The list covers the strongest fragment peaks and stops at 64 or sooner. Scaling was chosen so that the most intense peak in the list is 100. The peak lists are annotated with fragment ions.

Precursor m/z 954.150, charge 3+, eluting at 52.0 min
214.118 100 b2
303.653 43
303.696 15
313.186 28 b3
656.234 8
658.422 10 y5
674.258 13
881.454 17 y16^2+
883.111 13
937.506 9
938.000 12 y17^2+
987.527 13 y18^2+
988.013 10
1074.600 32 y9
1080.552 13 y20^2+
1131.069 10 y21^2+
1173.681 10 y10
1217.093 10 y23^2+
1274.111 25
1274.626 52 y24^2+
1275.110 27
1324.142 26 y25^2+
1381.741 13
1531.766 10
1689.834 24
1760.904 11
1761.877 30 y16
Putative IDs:
1. NVVDGDTGEVIASAN[+0.9840]DEVTESVLEKLR: likely, 75%
Precursor neutral mass: 2859.428 Da

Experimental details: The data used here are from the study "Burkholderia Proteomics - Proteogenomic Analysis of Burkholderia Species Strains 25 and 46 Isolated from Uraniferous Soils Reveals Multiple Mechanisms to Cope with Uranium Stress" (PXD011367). The sample analysed here came from Burkholderia sp. H5.7(2011). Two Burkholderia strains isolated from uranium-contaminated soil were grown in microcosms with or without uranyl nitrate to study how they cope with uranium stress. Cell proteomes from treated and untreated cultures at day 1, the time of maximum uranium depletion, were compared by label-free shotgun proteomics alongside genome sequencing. The sample: strain: SRS-46; genome: SAMN08567954; material: cells; treatment: uranyl nitrate; dose: 1000 µM uranium; time: 1 day; medium: 4 M medium with 0.04% yeast extract. The enzyme used for digestion was trypsin. Acquired on Q Exactive.